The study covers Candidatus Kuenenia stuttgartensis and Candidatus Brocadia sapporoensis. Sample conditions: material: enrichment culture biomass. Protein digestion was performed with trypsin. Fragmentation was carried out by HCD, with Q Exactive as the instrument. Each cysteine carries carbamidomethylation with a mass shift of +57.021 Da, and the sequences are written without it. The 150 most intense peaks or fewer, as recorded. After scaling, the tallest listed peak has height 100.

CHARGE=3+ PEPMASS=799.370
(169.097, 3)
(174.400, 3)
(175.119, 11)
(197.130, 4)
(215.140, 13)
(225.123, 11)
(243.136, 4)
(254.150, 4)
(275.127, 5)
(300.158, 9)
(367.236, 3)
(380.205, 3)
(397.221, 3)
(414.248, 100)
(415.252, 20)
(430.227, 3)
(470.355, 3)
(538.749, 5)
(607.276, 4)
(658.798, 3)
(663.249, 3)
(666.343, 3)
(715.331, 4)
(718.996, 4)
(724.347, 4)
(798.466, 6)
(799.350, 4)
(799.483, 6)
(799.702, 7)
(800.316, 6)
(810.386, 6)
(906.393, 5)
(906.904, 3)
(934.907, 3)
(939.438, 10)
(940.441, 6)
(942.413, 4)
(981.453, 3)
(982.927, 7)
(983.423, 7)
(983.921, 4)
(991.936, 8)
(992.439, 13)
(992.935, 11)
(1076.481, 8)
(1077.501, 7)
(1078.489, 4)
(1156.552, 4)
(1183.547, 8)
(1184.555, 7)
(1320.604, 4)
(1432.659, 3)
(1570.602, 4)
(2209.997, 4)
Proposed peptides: unknown
Observed mass: 2395.088 Da